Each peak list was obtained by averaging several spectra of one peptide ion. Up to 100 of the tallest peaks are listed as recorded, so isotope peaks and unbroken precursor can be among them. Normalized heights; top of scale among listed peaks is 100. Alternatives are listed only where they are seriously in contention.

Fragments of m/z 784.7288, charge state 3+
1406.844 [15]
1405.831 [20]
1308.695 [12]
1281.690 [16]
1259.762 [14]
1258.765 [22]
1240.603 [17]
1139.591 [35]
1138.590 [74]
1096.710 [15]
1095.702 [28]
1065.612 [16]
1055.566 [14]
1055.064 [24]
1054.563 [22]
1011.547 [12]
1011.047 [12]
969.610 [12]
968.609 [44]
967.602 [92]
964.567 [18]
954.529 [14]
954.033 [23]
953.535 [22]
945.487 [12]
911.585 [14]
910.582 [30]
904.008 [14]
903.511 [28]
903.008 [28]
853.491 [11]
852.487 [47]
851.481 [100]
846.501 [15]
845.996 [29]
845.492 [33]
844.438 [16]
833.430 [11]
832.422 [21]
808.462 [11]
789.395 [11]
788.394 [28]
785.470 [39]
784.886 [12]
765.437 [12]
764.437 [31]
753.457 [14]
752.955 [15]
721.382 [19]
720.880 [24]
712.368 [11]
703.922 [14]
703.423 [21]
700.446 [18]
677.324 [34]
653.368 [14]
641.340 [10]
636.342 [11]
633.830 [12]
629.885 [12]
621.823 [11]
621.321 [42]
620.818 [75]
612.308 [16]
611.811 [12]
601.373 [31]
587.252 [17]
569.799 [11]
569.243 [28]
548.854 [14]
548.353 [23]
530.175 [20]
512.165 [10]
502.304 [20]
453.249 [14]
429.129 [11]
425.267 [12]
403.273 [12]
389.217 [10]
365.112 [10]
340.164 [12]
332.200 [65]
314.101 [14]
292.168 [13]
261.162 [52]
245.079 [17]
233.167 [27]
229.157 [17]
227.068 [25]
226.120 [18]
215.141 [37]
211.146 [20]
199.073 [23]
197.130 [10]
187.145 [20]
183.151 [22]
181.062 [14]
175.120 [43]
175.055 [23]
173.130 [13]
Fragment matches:
m/z 175.120: y1 +R
m/z 389.217: y3 +VD
m/z 502.304: y4 +L
m/z 601.373: y5 +V
m/z 700.446: y6 +V
m/z 910.582: y8 +PL
m/z 967.602: y9 +G
m/z 1095.702: y10 +K
m/z 548.353: y10++
m/z 1258.765: y11 +Y
m/z 629.885: y11++
m/z 1405.831: y12 +F
m/z 703.423: y12++
m/z 752.955: y13++ +V
m/z 845.492: y15++ +GQ
m/z 903.008: y16++ +D
m/z 953.535: y17++ +T
m/z 1011.047: y18++ +D
m/z 1054.563: y19++ +S
m/z 245.079: b2 +ED
m/z 227.068: b2-H2O
m/z 314.101: b3-H2O
m/z 429.129: b4-H2O
m/z 530.175: b5-H2O
m/z 548.854: y10++ 13C
m/z 703.922: y12++ 13C
m/z 753.457: y13++ 13C
m/z 845.996: y15++ 13C
m/z 846.501: y15++ 13C2
m/z 903.511: y16++ 13C
m/z 904.008: y16++ 13C2
m/z 911.585: y8 13C
m/z 954.033: y17++ 13C
m/z 954.529: y17++ 13C2
m/z 968.609: y9 13C
m/z 969.610: y9 13C2
m/z 1011.547: y18++ 13C
m/z 1055.064: y19++ 13C
m/z 1055.566: y19++ 13C2
m/z 1096.710: y10 13C
m/z 1259.762: y11 13C
m/z 1406.844: y12 13C
Candidate sequences:
1. EDSDTDGQVFYKGPLVVLVDR (very strong)
Formula: C104H162N26O36; Bonds covered: 16 of 20; Taxon: Escherichia coli; Order not fixed by the main ion series: E1-D2, G7-Q8, P14-L15, V19-D20

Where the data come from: Derived from Escherichia coli. Ion dissociation was performed by HCD.